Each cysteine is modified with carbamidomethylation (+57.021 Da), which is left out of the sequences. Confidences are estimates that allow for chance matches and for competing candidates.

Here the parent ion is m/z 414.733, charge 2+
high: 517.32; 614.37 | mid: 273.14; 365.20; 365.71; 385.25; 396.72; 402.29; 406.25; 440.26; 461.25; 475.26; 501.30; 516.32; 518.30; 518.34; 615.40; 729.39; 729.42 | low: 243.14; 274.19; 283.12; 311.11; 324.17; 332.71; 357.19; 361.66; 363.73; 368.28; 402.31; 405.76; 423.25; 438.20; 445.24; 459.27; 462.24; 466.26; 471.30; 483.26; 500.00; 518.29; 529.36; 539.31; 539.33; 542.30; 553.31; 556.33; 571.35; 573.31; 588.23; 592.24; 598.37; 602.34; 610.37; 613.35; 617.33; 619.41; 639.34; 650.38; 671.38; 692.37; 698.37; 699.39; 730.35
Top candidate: VDPDKVR
P(correct): 98%
Competing matches: nothing close
Modifications: none; Formula: C35H61N11O12; Explained intensity: 42%; Bonds covered: 5 of 6; Residues whose order the peaks leave open: V6-R7
Marked peaks: [(274.19, "y2 +VR"), (402.29, "y3 +K"), (517.32, "y4 +D"), (614.37, "y5 +P"), (365.20, "y6²⁺ +D"), (440.26, "internal PDKV")]

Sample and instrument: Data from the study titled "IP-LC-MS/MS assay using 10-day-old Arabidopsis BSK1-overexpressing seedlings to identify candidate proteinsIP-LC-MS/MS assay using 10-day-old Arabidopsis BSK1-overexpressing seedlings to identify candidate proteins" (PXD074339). Species sampled: Arabidopsis thaliana. Experimental condition: material: seedlings; time: 10 days; extract: anti-GFP immunoprecipitation. The digestion used trypsin. Peptides were fragmented with CID and the spectra were recorded on timsTOF Pro.